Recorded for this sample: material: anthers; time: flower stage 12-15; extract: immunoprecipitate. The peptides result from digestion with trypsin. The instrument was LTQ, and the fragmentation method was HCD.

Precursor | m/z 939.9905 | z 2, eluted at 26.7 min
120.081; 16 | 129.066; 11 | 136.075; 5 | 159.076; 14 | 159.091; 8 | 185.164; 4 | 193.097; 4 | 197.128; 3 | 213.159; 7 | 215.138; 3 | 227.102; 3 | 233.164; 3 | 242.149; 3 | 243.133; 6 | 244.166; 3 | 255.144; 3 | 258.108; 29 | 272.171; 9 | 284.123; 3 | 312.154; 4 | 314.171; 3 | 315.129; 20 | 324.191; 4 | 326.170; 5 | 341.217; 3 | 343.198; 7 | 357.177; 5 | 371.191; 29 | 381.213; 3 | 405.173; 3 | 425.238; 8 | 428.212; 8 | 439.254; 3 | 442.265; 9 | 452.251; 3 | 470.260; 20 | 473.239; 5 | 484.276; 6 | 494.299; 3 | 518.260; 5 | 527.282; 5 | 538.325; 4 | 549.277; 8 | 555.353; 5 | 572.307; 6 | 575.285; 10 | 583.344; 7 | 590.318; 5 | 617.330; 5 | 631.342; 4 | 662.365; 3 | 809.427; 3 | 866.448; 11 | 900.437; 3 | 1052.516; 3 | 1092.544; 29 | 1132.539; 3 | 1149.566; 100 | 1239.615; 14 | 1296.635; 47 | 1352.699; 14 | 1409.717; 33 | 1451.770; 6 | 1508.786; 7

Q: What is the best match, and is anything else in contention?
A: GAELVLFPE(cam)GFIGGYPR
Estimated confidence: very likely, 90%

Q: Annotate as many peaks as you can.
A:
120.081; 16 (immonium F) | 129.066; 11 (b2) | 136.075; 5 (immonium Y) | 159.076; 14 (none) | 159.091; 8 (none) | 185.164; 4 (internal-LV-CO) | 193.097; 4 (none) | 197.128; 3 (none) | 213.159; 7 (internal-LV) | 215.138; 3 (internal-EL-CO) | 227.102; 3 (none) | 233.164; 3 (none) | 242.149; 3 (none) | 243.133; 6 (internal-EL) | 244.166; 3 (none) | 255.144; 3 (y2-NH3) | 258.108; 29 (b3) | 272.171; 9 (y2) | 284.123; 3 (internal-PE(cam)) | 312.154; 4 (none) | 314.171; 3 (internal-AEL) | 315.129; 20 (none) | 324.191; 4 (none) | 326.170; 5 (none) | 341.217; 3 (none) | 343.198; 7 (a4) | 357.177; 5 (none) | 371.191; 29 (b4) | 381.213; 3 (none) | 405.173; 3 (none) | 425.238; 8 (none) | 428.212; 8 (none) | 439.254; 3 (none) | 442.265; 9 (a5) | 452.251; 3 (b5-H2O) | 470.260; 20 (b5) | 473.239; 5 (none) | 484.276; 6 (none) | 494.299; 3 (none) | 518.260; 5 (none) | 527.282; 5 (none) | 538.325; 4 (none) | 549.277; 8 (y5) | 555.353; 5 (a6) | 572.307; 6 (none) | 575.285; 10 (y10^2) | 583.344; 7 (b6) | 590.318; 5 (none) | 617.330; 5 (none) | 631.342; 4 (none) | 662.365; 3 (y6) | 809.427; 3 (y7) | 866.448; 11 (y8) | 900.437; 3 (none) | 1052.516; 3 (y9) | 1092.544; 29 (none) | 1132.539; 3 (y10-NH3) | 1149.566; 100 (y10) | 1239.615; 14 (none) | 1296.635; 47 (y11) | 1352.699; 14 (none) | 1409.717; 33 (y12) | 1451.770; 6 (none) | 1508.786; 7 (y13)